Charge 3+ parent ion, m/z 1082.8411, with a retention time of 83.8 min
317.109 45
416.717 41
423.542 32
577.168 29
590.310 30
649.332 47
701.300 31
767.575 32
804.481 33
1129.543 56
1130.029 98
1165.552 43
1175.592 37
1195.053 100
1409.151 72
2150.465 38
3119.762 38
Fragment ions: 649.332 y5, 1165.552 y10, 1129.543 y20 2+, 1195.053 y21 2+, 1409.151 y25 2+, 317.109 b3
Top candidate: SDNIGEEIMGEQHDAVLKDDKASDVNNFR 60%

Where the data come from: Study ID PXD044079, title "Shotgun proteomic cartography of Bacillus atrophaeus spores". Source species: Bacillus atrophaeus ATCC 9372. Sample conditions: strain: ATCC 9372; material: spores; extract: SDS-PAGE single band, trypsin digest. Cleaved with trypsin. Run on Q Exactive HF.